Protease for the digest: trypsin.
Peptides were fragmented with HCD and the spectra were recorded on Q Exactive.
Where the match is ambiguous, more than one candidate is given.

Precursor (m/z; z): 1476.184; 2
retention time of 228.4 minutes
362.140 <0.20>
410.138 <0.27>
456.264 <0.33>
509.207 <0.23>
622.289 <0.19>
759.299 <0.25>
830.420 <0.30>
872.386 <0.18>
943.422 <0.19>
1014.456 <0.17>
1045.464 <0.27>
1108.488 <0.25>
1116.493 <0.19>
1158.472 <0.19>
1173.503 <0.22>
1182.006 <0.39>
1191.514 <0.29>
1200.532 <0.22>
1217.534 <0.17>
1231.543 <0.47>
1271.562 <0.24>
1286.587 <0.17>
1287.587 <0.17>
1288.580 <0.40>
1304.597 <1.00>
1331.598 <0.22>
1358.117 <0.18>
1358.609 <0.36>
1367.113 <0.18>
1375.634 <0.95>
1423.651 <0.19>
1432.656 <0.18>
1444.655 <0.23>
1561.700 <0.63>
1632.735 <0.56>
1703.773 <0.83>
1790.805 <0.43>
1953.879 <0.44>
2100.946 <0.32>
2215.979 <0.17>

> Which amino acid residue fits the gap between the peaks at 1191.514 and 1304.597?
The two peaks differ by 113.083; this matches leucine or isoleucine (L/I), residue mass 113.084.

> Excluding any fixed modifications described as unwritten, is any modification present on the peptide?
Yes. To be listed: carbamidomethylation on C9 and oxidation on M22.

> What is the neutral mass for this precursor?
2950.353 Da, found by subtracting 1.00728 from the m/z and multiplying the difference by 2.

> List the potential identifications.
  KMPVTTGDC(+57.02)SNIAGEAASYFDM(+15.99)VISAIS [99%]

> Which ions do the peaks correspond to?
b4	456.26
b11	1191.51
b12 +I	1304.60
b13 +A	1375.63
b14 +G	1432.66
b15 +E	1561.70
b16 +A	1632.74
b17 +A	1703.77
b18 +S	1790.81
b19 +Y	1953.88
b20 +F	2100.95
b21 +D	2215.98
b21++	1108.49
b22++ +M(+15.99)	1182.01
b23++ +V	1231.54
b25++ +IS	1331.60
b26++ +A	1367.11
b27++ +I	1423.65
b11-H2O	1173.50
b12-H2O	1286.59
b13-NH3	1358.61
b26-H2O++	1358.12
int. DM(+15.99)V	362.14
int. FDM(+15.99)	410.14
int. FDM(+15.99)V	509.21
b12-H2O isotope	1287.59

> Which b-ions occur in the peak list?
b4, b11, b12, b13, b14, b15, b16, b17, b18, b19, b20, b21, b22, b23, b25, b26 and b27.

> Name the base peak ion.
The peak at m/z 1304.597 is b12: the first 12 residues (KMPVTTGDCSNI), charge 1+.

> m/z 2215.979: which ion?
Peak m/z 2215.979 -> b21: the first 21 residues (KMPVTTGDCSNIAGEAASYFD), charge 1+.